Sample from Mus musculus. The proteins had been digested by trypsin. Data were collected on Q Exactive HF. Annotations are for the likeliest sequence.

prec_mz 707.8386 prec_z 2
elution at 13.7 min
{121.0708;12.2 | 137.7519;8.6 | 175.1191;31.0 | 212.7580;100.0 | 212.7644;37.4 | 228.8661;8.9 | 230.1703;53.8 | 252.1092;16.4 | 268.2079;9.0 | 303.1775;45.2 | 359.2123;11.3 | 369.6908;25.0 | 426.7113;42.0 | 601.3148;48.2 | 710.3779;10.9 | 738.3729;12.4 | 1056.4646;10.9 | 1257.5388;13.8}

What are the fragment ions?
y1 +R: 175.1191
y2 +Q: 303.1775
y8: 1056.4646
b1 +(tmt)-E: 359.2123
b3 +NQ: 601.3148
b4 +H: 738.3729
b4++: 369.6908
b5++ +N: 426.7113
a4: 710.3779
int HN: 252.1092
intact tag: 230.1703

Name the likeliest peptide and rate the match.
(tmt)-ENQHNMEQR [very high, 99%]